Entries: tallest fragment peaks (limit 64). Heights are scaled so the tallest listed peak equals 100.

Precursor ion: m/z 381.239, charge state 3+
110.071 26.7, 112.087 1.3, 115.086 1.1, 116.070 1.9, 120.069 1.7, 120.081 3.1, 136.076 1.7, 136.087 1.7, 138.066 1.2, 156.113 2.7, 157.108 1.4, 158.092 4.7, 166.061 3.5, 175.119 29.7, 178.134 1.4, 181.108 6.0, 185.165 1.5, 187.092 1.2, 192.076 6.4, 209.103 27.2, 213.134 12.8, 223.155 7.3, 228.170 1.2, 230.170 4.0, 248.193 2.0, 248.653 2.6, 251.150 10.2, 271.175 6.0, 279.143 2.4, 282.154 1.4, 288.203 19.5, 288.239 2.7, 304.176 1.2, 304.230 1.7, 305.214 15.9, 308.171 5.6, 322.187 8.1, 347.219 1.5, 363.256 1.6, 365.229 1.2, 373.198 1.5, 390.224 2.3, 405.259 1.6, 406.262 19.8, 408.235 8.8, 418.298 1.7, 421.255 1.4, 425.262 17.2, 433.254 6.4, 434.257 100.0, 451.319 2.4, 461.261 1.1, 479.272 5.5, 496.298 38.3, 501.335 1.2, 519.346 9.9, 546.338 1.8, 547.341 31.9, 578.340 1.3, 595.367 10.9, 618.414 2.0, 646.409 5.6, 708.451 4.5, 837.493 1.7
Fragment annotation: 434.257 [b1+], 496.298 [y4+], 547.341 [b2+], 175.119 [y1+], 209.103 [int AH], 110.071 [imm. H], 406.262 [a1+], 288.203 [y2+], 425.262 [y3+], 305.214 [whole tag], 213.134 [y3++], 595.367 [y5+], 251.150 [int HL], 519.346 [a2+], 408.235 [y3-NH3+], 322.187 [int AHL], 223.155 [int HL-CO], 271.175 [y2-NH3+], 181.108 [int AH-CO], 646.409 [b3+], 308.171 [int VAH], 479.272 [y4-NH3+], 158.092 [y1-NH3+], 708.451 [y6+], 248.653 [y4++], 618.414 [a3+], 421.255 [int IVAH], 157.108 [y1-H2O+], 578.340 [y5-NH3+], 112.087 [imm. R-NH3]
Rank 1: (+304.21)-EIVAHLR - 70%; (+304.21)-ELVAHLR - 30%
Mass alone cannot separate the I and L versions.
Neutral mass: 1140.695 Da

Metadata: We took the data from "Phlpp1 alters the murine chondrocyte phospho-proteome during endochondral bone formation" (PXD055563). In terms of species, the sample is from Mus musculus. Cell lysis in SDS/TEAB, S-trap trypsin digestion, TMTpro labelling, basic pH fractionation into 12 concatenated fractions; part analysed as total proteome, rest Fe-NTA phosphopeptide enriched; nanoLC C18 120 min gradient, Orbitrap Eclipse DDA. Conditions of this sample: material: chondrocytes; extract: total protein (unenriched); fraction: 05. Proteins were digested with trypsin.